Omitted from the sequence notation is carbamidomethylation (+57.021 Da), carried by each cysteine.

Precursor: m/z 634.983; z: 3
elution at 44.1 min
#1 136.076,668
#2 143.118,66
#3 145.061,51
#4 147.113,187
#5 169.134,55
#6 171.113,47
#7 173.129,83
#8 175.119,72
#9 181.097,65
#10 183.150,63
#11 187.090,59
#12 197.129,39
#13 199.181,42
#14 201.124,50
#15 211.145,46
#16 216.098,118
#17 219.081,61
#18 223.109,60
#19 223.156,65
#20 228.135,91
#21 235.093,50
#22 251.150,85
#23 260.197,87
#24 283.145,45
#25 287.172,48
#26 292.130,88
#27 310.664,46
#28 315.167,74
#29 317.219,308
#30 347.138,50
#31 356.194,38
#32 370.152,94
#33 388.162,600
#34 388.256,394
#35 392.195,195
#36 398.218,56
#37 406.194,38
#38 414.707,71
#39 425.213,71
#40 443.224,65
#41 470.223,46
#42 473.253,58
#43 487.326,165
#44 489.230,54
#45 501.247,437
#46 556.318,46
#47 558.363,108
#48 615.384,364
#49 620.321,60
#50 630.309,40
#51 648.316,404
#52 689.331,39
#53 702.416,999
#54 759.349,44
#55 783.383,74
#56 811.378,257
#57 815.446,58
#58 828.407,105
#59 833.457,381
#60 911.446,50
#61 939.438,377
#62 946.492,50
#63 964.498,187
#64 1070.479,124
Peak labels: y(1) at 147.11, y(2) at 260.20, y(3) at 317.22, y(4) at 388.26, y(5) at 487.33, y(6) at 558.36, y(7) at 615.38, y(8) at 702.42, y(9) at 833.46, y(10) at 964.50, b(3) at 388.16, b(4) at 501.25, b(5) at 648.32, b(6) at 811.38, b(6) 2+ at 406.19, b(7) at 939.44, b(7) 2+ at 470.22, b(8) at 1070.48, y(9)-H2O at 815.45, y(10)-H2O at 946.49, b(3)-H2O at 370.15, b(5)-H2O at 630.31, a(2) at 223.11, a(4) at 473.25, a(5) at 620.32, a(6) at 783.38, a(7) at 911.45, int AV-CO at 143.12, int SG at 145.06, int AV at 171.11, int SGA at 216.10, int MS at 219.08, int HI-CO at 223.16, int GAV at 228.14, int HI at 251.15, int YQ at 292.13, int SGAV at 315.17, int MSGA at 347.14, int HIF at 398.22, imm(Y) at 136.08
Suggested sequence: SYHIFYQMMSGAVAGLK (prob. 99%)
Modifications: none
Formula: C87H131N21O23S2
Theoretical neutral mass: 1901.9168 Da
Cleavages seen: 14 of 16
From protein: Myosin heavy chain isoform L (Mhc, A0A1B1NJ80)
Residues: 284-300

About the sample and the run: The sample: material: dried whole insect powder. Proteins were subjected to digestion with trypsin. MS instrument: Q Exactive HF.